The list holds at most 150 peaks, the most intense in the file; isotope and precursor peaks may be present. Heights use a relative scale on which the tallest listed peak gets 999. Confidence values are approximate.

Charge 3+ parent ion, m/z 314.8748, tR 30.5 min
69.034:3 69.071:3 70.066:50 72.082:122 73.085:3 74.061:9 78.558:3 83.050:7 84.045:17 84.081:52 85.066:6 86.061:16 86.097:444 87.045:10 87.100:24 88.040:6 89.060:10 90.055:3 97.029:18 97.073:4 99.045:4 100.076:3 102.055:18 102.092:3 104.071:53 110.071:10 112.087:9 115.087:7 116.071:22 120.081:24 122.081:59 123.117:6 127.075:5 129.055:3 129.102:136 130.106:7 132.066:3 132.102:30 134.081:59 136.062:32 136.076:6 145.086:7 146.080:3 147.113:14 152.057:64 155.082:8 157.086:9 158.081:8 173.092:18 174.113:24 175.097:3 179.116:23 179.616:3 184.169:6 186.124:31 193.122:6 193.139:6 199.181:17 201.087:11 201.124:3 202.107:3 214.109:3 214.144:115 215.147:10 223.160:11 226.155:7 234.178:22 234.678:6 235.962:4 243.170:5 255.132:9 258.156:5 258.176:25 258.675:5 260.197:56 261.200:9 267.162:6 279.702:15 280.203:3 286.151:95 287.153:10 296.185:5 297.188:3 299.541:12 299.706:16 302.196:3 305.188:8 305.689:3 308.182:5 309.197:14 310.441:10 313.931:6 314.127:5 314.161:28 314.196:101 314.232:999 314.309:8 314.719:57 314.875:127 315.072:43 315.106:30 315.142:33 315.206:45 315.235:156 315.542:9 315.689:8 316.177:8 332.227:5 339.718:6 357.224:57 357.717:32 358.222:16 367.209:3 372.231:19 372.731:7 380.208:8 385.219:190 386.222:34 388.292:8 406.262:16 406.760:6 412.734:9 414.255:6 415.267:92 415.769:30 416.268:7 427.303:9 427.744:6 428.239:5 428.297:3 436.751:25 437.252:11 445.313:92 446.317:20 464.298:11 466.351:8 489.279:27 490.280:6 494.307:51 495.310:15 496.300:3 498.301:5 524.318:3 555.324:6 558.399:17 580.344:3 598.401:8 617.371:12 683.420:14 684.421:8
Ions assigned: immonium V = 72.082, immonium V isotope = 73.085, immonium E-H2O = 84.045, immonium K-NH3 = 84.081, immonium L/I = 86.097, immonium L/I isotope = 87.100, immonium E = 102.055, immonium R-NH3 = 112.087, y1 = 132.102, int. GK = 186.124, y4++ = 223.160, y2-NH3 = 243.170, a2 = 258.156, y2 = 260.197, y2 isotope = 261.200, y5++ = 279.702, y5++ isotope = 280.203, b2 = 286.151, b2 isotope = 287.153, p-NH3+++ = 309.197, p+++ = 314.875, a3 = 357.224, b3-H2O = 367.209, b3 = 385.219, b3 isotope = 386.222, y3 = 388.292, b7++ = 406.262, b7++ isotope = 406.760, y4-H2O = 427.303, y4 = 445.313, y4 isotope = 446.317, b4 = 498.301, b5 = 555.324, y5 = 558.399, b6 = 683.420, b6 isotope = 684.421
Best hit: REVLGKKL
Confidence: confident
PTMs: none
Monoisotopic mass: 941.6022 Da
Error: +0.4 ppm
Explained intensity: 34%
Cleavages seen: 6 of 7
From protein: Acidic fibroblast growth factor intracellular-binding protein (FIBP, O43427)
Location: 105-112
Neutral mass: 941.603 Da
Order not shown by the fragments: R1-E2

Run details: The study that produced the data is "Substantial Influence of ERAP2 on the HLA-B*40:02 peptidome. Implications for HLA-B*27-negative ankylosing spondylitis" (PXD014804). Biological source: Homo sapiens. The sample: strain: HMy2.C1R transfected with HLA-B*40:02; material: B lymphoblastoid cells; extract: HLA class I-bound peptides (W6/32 immunoaffinity, acid elution). Protease: none. Peptides were fragmented with HCD and the spectra were recorded on Q Exactive.